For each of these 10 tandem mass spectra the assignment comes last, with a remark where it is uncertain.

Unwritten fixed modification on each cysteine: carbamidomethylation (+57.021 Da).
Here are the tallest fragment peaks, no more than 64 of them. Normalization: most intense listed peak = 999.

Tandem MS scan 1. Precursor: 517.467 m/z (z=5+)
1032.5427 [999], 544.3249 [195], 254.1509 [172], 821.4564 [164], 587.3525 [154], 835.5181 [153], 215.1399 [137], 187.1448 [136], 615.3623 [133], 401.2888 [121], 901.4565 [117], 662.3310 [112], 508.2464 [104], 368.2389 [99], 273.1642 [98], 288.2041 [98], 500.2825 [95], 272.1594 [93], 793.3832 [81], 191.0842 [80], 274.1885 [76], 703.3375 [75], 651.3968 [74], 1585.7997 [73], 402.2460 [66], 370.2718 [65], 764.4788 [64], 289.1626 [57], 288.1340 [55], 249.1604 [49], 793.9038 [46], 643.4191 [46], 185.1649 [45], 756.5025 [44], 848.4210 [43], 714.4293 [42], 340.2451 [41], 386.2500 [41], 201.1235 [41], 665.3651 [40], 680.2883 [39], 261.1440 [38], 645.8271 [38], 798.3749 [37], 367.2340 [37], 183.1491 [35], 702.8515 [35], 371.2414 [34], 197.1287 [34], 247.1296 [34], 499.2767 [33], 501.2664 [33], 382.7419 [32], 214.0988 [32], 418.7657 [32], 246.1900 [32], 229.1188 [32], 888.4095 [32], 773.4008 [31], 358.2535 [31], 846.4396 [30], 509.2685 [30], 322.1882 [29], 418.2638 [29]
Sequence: VVHEHLADWLDRNPNEAADIIR, probability 60%
Peak identities: 288.2041: y2, 401.2888: y3, 587.3525: y5, 901.4565: b8, 1585.7997: b13

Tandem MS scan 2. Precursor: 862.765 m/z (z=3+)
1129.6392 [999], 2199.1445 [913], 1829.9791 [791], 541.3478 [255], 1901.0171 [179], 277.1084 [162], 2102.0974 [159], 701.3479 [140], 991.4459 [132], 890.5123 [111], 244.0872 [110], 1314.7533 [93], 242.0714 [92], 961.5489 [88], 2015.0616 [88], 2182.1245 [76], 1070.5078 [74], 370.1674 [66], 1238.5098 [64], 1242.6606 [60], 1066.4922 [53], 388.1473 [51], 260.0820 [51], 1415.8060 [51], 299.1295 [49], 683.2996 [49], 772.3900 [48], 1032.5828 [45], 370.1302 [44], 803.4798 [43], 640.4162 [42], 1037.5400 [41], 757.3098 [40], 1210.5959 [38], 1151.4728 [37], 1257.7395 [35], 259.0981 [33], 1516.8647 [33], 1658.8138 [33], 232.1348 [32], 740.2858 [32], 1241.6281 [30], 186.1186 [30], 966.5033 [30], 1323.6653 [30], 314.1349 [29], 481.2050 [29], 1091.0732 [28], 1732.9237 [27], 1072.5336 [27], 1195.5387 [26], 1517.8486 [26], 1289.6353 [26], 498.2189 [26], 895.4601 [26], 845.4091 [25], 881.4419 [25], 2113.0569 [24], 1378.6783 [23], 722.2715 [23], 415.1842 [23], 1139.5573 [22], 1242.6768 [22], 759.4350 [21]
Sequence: GSDQPSNAPTDTTGKPAASYVPLVGR, probability 99%
Source protein: LexA repressor (lexA2, A0ABY3YYS8); Taxon: Streptomyces rimosus
Peak identities: 541.3478: y5, 640.4162: y6, 803.4798: y7, 890.5123: y8, 961.5489: y9, 1032.5828: y10, 1129.6392: y11, 1257.7395: y12, 1314.7533: y13, 1415.8060: y14, 1516.8647: y15, 1732.9237: y17, 1829.9791: y18, 1901.0171: y19, 2015.0616: y20, 2102.0974: y21, 2199.1445: y22, 388.1473: b4, 757.3098: b8, 2182.1245: y22-NH3, 1091.0732: y22-H2O^2, 740.2858: b8-NH3, 314.1349: internal PTD, 415.1842: internal PTDT

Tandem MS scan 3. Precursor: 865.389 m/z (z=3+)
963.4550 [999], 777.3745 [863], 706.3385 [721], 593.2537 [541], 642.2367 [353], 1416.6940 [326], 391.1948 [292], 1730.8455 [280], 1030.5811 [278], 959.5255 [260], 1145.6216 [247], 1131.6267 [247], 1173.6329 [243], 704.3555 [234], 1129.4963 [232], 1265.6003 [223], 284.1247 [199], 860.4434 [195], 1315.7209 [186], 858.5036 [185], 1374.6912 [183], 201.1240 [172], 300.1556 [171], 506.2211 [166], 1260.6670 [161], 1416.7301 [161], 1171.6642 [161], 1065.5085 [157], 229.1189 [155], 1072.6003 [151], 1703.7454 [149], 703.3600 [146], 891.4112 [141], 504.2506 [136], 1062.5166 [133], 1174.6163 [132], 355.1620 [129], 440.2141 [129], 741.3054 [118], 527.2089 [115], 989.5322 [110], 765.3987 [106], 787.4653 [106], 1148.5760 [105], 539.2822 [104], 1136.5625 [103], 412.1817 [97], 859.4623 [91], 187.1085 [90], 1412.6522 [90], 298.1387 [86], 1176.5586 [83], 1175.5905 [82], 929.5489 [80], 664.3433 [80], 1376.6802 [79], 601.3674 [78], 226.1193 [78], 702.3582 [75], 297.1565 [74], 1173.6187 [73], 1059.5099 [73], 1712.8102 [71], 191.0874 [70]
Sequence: GIEEGYELPAGADDDVWALSDSER, probability 90%
Source protein: Glutamine synthetase 2 (glnA2, A0ABY3Z964); Taxon: Streptomyces rimosus
Peak identities: 391.1948: y3, 506.2211: y4, 593.2537: y5, 706.3385: y6, 777.3745: y7, 963.4550: y8, 1062.5166: y9, 1703.7454: y16, 300.1556: b3, 891.4112: b8, 1059.5099: b10, 226.1193: internal PAG, 297.1565: internal PAGA, 412.1817: internal PAGAD, 527.2089: internal PAGADD

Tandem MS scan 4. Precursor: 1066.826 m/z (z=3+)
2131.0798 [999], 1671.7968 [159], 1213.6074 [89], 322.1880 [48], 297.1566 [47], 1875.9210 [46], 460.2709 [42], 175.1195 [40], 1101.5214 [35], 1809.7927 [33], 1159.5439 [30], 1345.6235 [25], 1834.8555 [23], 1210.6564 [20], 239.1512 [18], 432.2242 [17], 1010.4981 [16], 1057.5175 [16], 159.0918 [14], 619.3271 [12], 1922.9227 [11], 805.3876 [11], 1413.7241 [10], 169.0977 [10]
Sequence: GTWVSNEPQGDQPM(ox)EQAIISGVAHDTSEAK, probability 60%
Peak identities: 1101.5214: y11, 159.0918: immonium W

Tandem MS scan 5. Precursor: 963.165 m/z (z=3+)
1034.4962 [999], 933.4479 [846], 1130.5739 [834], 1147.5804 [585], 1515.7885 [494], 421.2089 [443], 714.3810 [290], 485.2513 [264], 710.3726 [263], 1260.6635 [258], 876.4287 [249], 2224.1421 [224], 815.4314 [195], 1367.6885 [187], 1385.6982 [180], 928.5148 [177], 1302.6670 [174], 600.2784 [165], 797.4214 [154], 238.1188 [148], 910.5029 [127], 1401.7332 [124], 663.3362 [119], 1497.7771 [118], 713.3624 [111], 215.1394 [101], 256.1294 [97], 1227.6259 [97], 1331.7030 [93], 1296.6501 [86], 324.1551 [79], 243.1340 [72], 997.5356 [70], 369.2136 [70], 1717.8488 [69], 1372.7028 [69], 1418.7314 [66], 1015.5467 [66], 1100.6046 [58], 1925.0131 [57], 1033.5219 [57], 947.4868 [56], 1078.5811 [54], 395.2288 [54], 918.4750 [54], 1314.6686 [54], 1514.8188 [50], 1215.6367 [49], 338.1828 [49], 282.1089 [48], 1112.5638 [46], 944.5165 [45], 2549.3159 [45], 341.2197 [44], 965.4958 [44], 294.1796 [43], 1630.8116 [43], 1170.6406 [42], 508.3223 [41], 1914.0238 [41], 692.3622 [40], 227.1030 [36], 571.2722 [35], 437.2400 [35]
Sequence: IEPPPEPPVTLSDPSALLTGYLDFYR, probability 99%
Source protein: DinB superfamily protein (SRIMR7_37165, A0ABY3ZDD3); Taxon: Streptomyces rimosus
Peak identities: 338.1828: y2, 485.2513: y3, 600.2784: y4, 713.3624: y5, 876.4287: y6, 933.4479: y7, 1034.4962: y8, 1147.5804: y9, 1260.6635: y10, 1331.7030: y11, 1418.7314: y12, 1515.7885: y13, 1630.8116: y14, 1717.8488: y15, 243.1340: b2, 437.2400: b4, 663.3362: b6, 1170.6406: b11, 1372.7028: b13, 1314.6686: y11-NH3, 1497.7771: y13-H2O, 215.1394: a2, 227.1030: internal EP, 238.1188: internal PSA-H2O, 256.1294: internal PSA, 294.1796: internal PPV, 324.1551: internal EPP, 369.2136: internal PSAL, 395.2288: internal PPVT, 421.2089: internal EPPP

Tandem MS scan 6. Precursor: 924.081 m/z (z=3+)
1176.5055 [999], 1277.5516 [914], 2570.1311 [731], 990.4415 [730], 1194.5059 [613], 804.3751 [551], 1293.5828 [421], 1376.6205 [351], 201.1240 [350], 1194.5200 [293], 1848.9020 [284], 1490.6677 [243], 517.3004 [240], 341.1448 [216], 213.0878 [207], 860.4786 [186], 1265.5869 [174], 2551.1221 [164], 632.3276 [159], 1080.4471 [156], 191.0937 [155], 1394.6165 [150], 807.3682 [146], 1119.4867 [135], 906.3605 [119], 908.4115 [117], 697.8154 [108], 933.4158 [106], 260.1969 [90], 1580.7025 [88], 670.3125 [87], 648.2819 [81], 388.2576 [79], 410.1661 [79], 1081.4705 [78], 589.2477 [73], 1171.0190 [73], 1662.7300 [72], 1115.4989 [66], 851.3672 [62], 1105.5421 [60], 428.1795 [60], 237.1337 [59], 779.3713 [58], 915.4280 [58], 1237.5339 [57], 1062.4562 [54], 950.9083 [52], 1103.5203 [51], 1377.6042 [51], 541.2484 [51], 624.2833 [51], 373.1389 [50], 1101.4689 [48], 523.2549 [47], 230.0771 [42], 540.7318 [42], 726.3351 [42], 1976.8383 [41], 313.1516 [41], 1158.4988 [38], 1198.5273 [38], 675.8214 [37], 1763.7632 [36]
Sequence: VTPDQSIEHTGDNVTGEGEGDDEQIK, probability 99%
Source protein: General stress protein 16U (yceD5, A0ABY3Z090); Taxon: Streptomyces rimosus
Peak identities: 260.1969: y2, 388.2576: y3, 517.3004: y4, 632.3276: y5, 804.3751: y7, 933.4158: y8, 990.4415: y9, 1119.4867: y10, 1176.5055: y11, 1277.5516: y12, 1376.6205: y13, 1490.6677: y14, 1662.7300: y16, 1763.7632: y17, 950.9083: y18^2, 1115.4989: y21^2, 2570.1311: y24, 201.1240: b2, 1394.6165: b13, 697.8154: b13^2, 1101.4689: y10-H2O, 1158.4988: y11-H2O, 1171.0190: y22-NH3^2, 523.2549: b5-H2O, 1377.6042: b13-NH3, 213.0878: internal PD, 230.0771: internal DN, 341.1448: internal PDQ, 373.1389: internal DEQ, 428.1795: internal PDQS

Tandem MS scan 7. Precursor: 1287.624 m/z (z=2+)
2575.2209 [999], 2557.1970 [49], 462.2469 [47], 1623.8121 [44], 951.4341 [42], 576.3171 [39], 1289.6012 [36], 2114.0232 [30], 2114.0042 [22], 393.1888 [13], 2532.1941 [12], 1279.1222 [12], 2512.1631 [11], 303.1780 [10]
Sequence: SYGHPVVLRPVSSEDAMTADWTR, probability 60%
Peak identities: 462.2469: y3, 951.4341: y8, 1623.8121: b15, 1279.1222: p-NH3^2

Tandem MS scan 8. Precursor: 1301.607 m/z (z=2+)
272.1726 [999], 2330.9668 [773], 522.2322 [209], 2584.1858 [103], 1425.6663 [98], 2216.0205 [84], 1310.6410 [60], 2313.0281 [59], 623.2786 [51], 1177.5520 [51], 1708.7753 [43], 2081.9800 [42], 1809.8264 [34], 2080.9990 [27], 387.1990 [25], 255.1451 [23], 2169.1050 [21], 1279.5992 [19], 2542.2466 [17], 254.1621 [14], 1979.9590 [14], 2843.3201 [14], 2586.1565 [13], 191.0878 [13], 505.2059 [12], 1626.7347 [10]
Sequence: RSYDTPPPPLADDAEFSQIDDPR, probability 90%
Source protein: 2,3-bisphosphoglycerate-dependent phosphoglycerate mutase (gpmA2, A0ABY3Z5M1); Taxon: Streptomyces rimosus
Peak identities: 272.1726: y2, 387.1990: y3, 1177.5520: y10, 2080.9990: y19, 522.2322: b4, 623.2786: b5, 1310.6410: b12, 1425.6663: b13, 2216.0205: b20, 254.1621: y2-H2O, 255.1451: y2-NH3, 505.2059: b4-NH3, 2313.0281: b21-H2O

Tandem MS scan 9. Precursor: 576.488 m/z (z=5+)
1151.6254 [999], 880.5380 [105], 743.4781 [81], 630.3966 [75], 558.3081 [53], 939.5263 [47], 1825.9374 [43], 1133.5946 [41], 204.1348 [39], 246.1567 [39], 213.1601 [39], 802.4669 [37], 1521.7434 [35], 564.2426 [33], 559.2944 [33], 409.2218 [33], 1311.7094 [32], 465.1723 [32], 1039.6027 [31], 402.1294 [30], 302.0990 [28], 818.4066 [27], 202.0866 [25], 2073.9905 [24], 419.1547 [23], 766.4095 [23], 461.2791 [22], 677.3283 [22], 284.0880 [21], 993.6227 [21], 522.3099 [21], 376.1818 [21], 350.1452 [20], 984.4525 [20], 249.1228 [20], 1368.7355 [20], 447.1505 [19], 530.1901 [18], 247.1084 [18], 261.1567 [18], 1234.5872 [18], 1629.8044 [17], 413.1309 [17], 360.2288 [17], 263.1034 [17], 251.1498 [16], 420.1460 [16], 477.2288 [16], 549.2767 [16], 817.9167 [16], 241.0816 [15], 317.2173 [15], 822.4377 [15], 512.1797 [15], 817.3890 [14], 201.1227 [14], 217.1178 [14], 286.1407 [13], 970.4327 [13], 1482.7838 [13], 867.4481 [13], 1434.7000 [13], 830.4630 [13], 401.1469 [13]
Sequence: VGEFSAVFDTPVM(ox)NGPPTHLHFHVAR, probability 90%
Source protein: DNA-binding protein (SRIMR7_01325, A0ABY3YS66); Taxon: Streptomyces rimosus
Peak identities: 246.1567: y2, 766.4095: y6, 1311.7094: y11, 1368.7355: y12, 1482.7838: y13, 1629.8044: y14, 1825.9374: y16, 286.1407: b3

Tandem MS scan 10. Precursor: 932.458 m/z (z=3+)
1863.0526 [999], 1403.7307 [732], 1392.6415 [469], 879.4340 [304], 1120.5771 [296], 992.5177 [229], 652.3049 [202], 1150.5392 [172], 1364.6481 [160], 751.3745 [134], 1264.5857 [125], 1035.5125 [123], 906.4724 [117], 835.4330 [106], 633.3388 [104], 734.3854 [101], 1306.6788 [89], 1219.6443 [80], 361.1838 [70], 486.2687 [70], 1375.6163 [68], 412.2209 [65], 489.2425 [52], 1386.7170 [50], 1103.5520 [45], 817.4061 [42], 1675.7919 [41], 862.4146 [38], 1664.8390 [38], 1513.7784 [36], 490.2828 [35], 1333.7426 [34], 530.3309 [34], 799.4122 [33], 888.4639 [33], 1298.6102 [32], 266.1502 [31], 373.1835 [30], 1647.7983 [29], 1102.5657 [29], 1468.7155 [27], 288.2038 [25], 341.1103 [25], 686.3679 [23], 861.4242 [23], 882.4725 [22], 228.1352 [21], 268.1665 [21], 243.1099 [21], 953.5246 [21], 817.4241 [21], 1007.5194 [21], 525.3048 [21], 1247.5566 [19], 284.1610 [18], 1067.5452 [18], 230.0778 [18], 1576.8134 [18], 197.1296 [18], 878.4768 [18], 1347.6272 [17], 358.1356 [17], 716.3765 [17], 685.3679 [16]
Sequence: RSEIFTTAEDNQPSVQIQVYQGER, probability 99%
Source protein: Chaperone protein DnaK (dnaK1, A0ABY3Z805); Taxon: Streptomyces rimosus
Peak identities: 361.1838: y3, 489.2425: y4, 652.3049: y5, 751.3745: y6, 879.4340: y7, 992.5177: y8, 1120.5771: y9, 1219.6443: y10, 1306.6788: y11, 1403.7307: y12, 373.1835: b3, 486.2687: b4, 633.3388: b5, 734.3854: b6, 835.4330: b7, 906.4724: b8, 1035.5125: b9, 1150.5392: b10, 1264.5857: b11, 1392.6415: b12, 1675.7919: b15, 861.4242: y7-H2O, 862.4146: y7-NH3, 1102.5657: y9-H2O, 1103.5520: y9-NH3, 1513.7784: y13-H2O, 716.3765: b6-H2O, 817.4241: b7-H2O, 888.4639: b8-H2O, 1247.5566: b11-NH3, 1375.6163: b12-NH3, 878.4768: a8, 1007.5194: a9, 1364.6481: a12, 1647.7983: a15, 228.1352: internal VQ, 230.0778: internal DN, 243.1099: internal NQ, 266.1502: internal PSV-H2O, 284.1610: internal PSV, 358.1356: internal DNQ, 412.2209: internal QPSV, 525.3048: internal PSVQI

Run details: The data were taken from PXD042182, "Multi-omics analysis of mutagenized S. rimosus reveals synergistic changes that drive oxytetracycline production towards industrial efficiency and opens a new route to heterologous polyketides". Organism: Streptomyces rimosus subsp. rimosus. Protease used: trypsin. Measurements were performed with Q Exactive HF as the instrument. Where isotope peaks gave a fragment's charge, it was converted to its singly charged m/z.